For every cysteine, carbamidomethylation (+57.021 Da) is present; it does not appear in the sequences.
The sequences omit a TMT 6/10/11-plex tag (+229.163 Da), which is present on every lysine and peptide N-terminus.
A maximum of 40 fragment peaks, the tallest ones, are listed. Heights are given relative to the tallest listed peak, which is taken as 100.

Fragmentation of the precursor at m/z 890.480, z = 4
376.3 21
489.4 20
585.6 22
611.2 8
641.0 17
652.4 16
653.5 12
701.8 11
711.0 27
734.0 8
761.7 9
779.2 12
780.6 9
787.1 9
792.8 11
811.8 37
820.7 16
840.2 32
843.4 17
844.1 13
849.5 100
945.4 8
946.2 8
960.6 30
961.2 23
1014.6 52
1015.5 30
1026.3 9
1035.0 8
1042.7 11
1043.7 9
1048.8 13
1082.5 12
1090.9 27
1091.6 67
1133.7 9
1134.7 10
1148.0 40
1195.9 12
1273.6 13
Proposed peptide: LDSCGKPGELGLPHPLSTGGLPVASEDGALR
Confidence in the match: 90%
Elemental formula: C149[13C]8H258N40[15N]2O49S
Calculated mass: 3557.8918 Da
Backbone bonds with an ion: 9 of 30
From protein: Solute carrier family 41 member 3 (SLC41A3, Q96GZ6)
Species: Homo sapiens
Ion assignments: 1014.6 is y10, 820.7 is y17 2+, 701.8 is b9 2+, 787.1 is b11 2+, 960.6 is b14 2+, 711.0 is b16 3+, 792.8 is b19 3+, 811.8 is b20 3+, 849.5 is b21 3+, 1048.8 is b27 3+, 1091.6 is b29 3+, 1134.7 is y23-H2O 2+, 843.4 is b12 2+ or b21-H2O 3+, 1273.6 is b8 or b21 2+, 1015.5 is y10 iso1

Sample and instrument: Species of origin: Homo sapiens. Conditions of this sample: run type: fraction series; strain: Jurkat; material: cells; health: T-cell acute lymphoblastic leukemia cell line; time: 4 hours; tmt channels: vehicle (DMSO) x3, ALV1 1 µM, ALV2 1 µM; fraction: 17. Proteins were proteolysed with trypsin. Instrument used: Orbitrap Fusion Lumos. Fragmentation used: CID. Expect fragment mass errors of up to 0.5 m/z.